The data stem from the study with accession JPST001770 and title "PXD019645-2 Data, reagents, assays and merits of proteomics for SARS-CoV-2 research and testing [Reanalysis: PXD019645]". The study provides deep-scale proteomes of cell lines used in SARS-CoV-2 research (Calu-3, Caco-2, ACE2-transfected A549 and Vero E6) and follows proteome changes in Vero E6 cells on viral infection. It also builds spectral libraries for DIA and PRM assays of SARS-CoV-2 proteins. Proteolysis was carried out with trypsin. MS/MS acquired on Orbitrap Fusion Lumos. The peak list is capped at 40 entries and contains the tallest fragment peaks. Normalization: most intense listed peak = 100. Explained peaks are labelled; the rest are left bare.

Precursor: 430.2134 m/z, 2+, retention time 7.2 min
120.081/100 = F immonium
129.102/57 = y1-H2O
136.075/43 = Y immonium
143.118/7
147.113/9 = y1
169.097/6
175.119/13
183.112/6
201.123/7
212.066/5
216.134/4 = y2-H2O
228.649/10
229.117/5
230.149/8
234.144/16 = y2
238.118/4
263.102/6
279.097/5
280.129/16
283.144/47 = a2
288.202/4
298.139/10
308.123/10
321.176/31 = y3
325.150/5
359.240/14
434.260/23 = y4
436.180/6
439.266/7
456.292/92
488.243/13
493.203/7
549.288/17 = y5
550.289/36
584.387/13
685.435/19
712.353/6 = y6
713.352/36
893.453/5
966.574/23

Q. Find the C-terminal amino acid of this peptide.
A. That is lysine (K).

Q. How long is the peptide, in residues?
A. 7 residues long.

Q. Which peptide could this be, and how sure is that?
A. FYDLSSK
Assignment confidence: confident

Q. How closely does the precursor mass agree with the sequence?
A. Calculated m/z: 430.2134; error: -0.1 ppm.

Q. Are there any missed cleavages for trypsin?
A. None.

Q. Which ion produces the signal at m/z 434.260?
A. The annotation at m/z 434.260 is y4, which stands for the last 4 residues (LSSK), charge 1+.

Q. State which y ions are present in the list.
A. y1, y2, y3, y4, y5 and y6.